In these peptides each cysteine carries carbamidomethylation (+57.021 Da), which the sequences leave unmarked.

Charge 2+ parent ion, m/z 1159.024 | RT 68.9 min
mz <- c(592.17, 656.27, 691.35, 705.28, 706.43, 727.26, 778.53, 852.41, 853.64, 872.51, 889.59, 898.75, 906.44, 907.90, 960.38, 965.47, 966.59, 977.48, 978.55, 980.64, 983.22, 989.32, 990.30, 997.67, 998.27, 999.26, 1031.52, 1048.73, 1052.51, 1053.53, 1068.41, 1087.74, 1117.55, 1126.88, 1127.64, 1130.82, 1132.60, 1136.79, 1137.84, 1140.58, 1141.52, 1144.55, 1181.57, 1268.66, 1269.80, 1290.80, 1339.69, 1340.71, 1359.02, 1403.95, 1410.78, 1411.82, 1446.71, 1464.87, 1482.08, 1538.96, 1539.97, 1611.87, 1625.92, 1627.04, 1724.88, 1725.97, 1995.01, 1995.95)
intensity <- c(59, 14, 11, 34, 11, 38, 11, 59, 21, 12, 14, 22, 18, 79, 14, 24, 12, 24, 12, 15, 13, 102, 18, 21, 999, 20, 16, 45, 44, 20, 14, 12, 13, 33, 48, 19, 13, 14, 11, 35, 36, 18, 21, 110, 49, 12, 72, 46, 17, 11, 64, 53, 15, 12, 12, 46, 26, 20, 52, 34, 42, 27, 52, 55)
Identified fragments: [(592.17, "y5"), (705.28, "y6"), (706.43, "y6 13C"), (852.41, "y7"), (965.47, "y8"), (966.59, "y8 13C"), (1052.51, "y9"), (1053.53, "y9 13C"), (1181.57, "y10"), (1268.66, "y11"), (1269.80, "y11 13C"), (1339.69, "y12"), (1340.71, "y12 13C"), (1410.78, "y13"), (1411.82, "y13 13C"), (1538.96, "y15"), (1539.97, "y15 13C"), (1625.92, "y16"), (1627.04, "y16 13C")]
Sequences that fit: {"YTPSNESGAAASESLFISN[+0.9840]HAY": "85%"}
Elemental formula: C101H145N25O38
Theoretical neutral mass: 2316.0182 Da
Intensity explained: 29%
Cleavages seen: 11 of 21
Source protein: Fructose-bisphosphate aldolase (Aldoart2, A6ZI47)
Precursor neutral mass: 2316.033 Da
Residues the ladder does not order: Y1-E6, G8-A9, S18-Y22

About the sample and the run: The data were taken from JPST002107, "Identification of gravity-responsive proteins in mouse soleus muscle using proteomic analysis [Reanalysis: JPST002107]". The sample comes from Mus musculus. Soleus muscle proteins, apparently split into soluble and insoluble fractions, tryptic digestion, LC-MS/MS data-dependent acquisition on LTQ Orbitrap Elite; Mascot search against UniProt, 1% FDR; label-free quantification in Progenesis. The protease here was trypsin. Spectra from LTQ Orbitrap Elite, fragmentation method CID. Low-resolution MS/MS; allow 0.5 m/z on fragment masses.